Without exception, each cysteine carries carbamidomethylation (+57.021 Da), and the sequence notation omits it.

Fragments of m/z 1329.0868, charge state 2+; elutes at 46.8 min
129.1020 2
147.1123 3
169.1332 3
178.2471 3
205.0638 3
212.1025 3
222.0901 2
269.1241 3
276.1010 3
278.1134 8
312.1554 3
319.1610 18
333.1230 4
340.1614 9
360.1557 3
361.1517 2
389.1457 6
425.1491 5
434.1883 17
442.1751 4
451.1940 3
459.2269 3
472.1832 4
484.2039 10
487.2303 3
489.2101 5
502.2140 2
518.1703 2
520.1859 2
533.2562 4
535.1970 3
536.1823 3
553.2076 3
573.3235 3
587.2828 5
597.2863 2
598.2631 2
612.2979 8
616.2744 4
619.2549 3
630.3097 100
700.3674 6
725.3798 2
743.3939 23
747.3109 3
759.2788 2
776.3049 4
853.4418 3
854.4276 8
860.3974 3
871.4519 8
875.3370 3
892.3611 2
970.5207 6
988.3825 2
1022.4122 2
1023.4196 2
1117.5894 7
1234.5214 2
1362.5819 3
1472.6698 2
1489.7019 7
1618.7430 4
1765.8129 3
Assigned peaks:
- 147.11: y1+ +K
- 319.16: y3+ +GD
- 434.19: y4+ +D
- 533.26: y5+ +V
- 630.31: y6+ +P
- 743.39: y7+ +L
- 871.45: y8+ +Q
- 970.52: y9+ +V
- 1117.59: y10+ +F
- 1489.70: y13+ +CPD
- 1618.74: y14+ +E
- 1765.81: y15+ +F
- 278.11: b3+ +GYG
- 425.15: b4+ +M[Oxidation]
- 553.21: b5+ +Q
- 892.36: b8+ +PNQ
- 129.10: y1-H2O+
- 612.30: y6-H2O+
- 725.38: y7-H2O+
- 853.44: y8-H2O+
- 854.43: y8-NH3+
- 1472.67: y13-NH3+
- 361.15: b4-CH4SO+
- 489.21: b5-CH4SO+
- 535.20: b5-H2O+
- 536.18: b5-NH3+
- 875.34: b8-NH3+
- 1022.41: b9-NH3+
- 205.06: int GM[Oxidation]
- 212.10: int PN
- 276.10: int M[Oxidation]Q
- 312.16: int PVD
- 333.12: int GM[Oxidation]Q
- 340.16: int QPN
- 360.16: int PDF
- 459.23: int PDFV
- 484.20: int PVDGD
- 487.23: int PNQF
- 520.19: int CPDF
- 587.28: int PDFVQ
- 616.27: int PNQFE
- 700.37: int PDFVQL
- 776.30: int PNQFEC
- 1023.42: b9-NH3+ 13C
Top candidate: GYGM[Oxidation]QPNQFECPDFVQLPVDGDK
How sure: 99%
Mods: oxidation on M4
Elemental formula: C116H169N29O39S2
Precursor mass error: +0.6 ppm
Cleavages seen: 15 of 22
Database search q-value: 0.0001
Order taken from the database: G1-G3, P6-Q8, C11-D13, G21-D22

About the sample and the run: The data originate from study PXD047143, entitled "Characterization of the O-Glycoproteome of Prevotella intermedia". The sample derives from Prevotella intermedia ATCC 25611 = DSM 20706. The sample: strain: ATCC 25611. Digestion of the proteins employed trypsin. The peptides were measured on Orbitrap Fusion Lumos.